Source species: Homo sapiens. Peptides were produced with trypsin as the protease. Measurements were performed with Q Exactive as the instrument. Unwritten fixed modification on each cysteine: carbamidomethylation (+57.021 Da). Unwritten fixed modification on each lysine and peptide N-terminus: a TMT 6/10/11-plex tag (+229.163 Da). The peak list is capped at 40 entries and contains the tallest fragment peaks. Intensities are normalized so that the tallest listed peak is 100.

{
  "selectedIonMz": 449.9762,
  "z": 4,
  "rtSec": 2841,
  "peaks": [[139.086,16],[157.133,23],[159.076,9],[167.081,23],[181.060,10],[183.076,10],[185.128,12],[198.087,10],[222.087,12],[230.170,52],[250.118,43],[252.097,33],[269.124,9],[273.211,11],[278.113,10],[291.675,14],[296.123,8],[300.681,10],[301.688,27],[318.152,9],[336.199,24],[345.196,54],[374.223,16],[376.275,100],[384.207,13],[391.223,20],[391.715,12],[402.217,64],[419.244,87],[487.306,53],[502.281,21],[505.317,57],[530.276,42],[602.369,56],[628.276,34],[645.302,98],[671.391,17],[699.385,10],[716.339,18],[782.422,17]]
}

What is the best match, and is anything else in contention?
DGQDAIAQS[Phospho]PEK - 99%

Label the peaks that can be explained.
157.13,AI-CO internal
185.13,AI internal
230.17,cleaved tag
301.69,y3++
336.20,y4-H3PO4++
345.20,b1
374.22,a2
376.28,y1
384.21,b2-H2O
402.22,b2
487.31,y2-H2O
502.28,a3
505.32,y2
530.28,b3
602.37,y3
628.28,b4-NH3
645.30,b4
671.39,y4-H3PO4
716.34,b5

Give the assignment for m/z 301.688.
What appears at m/z 301.688 is y3++, namely the last 3 residues (PEK), charge 2+.